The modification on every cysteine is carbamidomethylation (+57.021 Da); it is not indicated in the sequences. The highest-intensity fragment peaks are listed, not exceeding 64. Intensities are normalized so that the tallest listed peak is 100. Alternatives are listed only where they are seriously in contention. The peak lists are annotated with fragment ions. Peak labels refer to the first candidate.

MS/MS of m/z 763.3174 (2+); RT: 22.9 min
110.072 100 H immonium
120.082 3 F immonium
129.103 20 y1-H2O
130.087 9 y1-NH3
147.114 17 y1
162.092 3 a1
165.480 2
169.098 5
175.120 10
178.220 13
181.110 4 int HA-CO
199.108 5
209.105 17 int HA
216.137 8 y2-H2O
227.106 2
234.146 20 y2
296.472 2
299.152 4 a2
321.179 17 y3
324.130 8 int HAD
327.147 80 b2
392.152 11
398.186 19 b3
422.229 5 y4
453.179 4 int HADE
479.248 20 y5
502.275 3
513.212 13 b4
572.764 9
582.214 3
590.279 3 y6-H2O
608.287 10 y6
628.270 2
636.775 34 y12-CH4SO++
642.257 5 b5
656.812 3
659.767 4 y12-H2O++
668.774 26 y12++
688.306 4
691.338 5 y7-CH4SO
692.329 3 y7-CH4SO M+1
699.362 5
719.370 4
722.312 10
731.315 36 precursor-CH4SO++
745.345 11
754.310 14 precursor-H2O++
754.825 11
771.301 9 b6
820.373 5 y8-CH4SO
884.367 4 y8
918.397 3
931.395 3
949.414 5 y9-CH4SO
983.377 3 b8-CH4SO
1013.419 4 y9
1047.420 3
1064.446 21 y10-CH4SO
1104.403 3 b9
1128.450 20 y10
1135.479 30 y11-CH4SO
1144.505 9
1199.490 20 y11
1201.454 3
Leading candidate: [Acetyl]-FHADEEM[Oxidation]EGTSSK
Conf.: high
Next best: -
Modified residues: acetylation on the N-terminus and oxidation on M7 | Formula: C62H92N16O27S | Theoretical neutral mass: 1524.6039 Da | Precursor mass error: +10.7 ppm | Order taken from the database: none

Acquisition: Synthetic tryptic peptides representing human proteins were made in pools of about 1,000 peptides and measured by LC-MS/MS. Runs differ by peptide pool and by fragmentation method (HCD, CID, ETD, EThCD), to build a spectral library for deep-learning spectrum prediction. Sample conditions: run type: standard; material: synthetic tryptic peptide pool. The peptide ions were fragmented by HCD; the mass spectrometer was Orbitrap Fusion ETD. Sample: chemically synthesised peptides.